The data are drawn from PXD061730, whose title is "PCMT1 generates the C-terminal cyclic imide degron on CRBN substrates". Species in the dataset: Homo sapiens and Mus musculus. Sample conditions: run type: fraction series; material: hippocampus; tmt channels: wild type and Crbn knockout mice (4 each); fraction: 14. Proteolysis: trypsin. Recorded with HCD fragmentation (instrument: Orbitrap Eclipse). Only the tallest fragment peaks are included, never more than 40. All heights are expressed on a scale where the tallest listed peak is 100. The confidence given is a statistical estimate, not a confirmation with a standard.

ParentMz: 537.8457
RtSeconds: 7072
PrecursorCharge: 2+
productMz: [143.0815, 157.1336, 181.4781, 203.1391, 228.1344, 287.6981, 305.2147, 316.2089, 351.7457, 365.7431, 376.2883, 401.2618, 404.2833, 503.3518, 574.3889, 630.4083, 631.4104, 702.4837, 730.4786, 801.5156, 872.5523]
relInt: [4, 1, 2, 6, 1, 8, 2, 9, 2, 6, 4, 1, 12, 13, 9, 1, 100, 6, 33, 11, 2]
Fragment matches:
y2	203.1391
b1	404.2833
b2	503.3518
b3	574.3889
b4	631.4104
b5	730.4786
b6	801.5156
b7	872.5523
a1	376.2883
a5	702.4837
internal-AA	143.0815
internal-VAG	228.1344
whole tag	305.2147
Candidates, best first:
1. [TMTpro]-VVAGVAAAL [0.99]
Modified residues: a TMTpro tag on the N-terminus
Formula: C43[13C]7H88N10[15N]2O13
Monoisotopic mass: 1073.6769 Da
Precursor error: -0.1 ppm
Explained intensity: 87%